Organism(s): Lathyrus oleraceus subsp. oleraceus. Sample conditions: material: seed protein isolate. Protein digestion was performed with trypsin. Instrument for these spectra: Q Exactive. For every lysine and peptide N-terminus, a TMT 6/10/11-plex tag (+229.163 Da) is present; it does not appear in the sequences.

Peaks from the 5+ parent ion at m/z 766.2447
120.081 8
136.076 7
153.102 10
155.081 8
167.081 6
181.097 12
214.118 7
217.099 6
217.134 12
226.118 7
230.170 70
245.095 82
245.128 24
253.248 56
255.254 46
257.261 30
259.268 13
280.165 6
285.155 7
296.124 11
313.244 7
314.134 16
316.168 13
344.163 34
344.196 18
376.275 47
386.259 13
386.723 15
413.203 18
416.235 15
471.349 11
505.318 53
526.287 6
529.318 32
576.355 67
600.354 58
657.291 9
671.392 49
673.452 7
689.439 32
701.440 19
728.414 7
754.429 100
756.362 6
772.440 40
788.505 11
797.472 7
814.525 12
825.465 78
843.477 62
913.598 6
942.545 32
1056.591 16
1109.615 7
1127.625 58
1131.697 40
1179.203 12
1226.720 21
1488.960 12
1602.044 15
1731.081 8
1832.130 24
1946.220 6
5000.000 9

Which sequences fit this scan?
GELAATAVNAPM(+15.99)VPSEVLTELKPFVVLAEK
Probability: 99%

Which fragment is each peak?
120.08 imm F
214.12 internal VN
217.10 internal PM(+15.99)-CO
217.13 internal PF-CO
230.17 tag ion
245.10 internal PM(+15.99)
245.13 internal PF
280.17 y3-NH3++
285.16 internal AVN
296.12 internal PSE-H2O
314.13 internal PSE
344.16 internal PM(+15.99)V
344.20 internal PFV
376.28 y1+
413.20 internal VPSE
416.24 b2+
471.35 internal LK
505.32 y2+
526.29 internal PSEVL
529.32 b3+
576.36 y3+
600.35 b4+
657.29 internal PM(+15.99)VPSE
671.39 b5+
689.44 y4+
701.44 internal TELK
754.43 b6-H2O+
772.44 b6+
788.51 y5+
825.47 b7-H2O+
843.48 b7+
942.55 b8+
1056.59 b9+
1109.62 b10-H2O+
1127.63 b10+
1131.70 y8+
1179.20 y17++
1488.96 y9+
1602.04 y10+
1731.08 y11+
1832.13 y12+

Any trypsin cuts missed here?
None.

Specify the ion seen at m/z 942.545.
The ion b8+ accounts for m/z 942.545: the first 8 residues (GELAATAV), charge 1+.

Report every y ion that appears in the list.
y1, y2, y3, y4, y5, y8, y9, y10, y11, y12 and y17.

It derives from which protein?
D-3-phosphoglycerate dehydrogenase (KIW84_065891, A0A9D4WGM7, Pisum sativum), residues 354 to 383.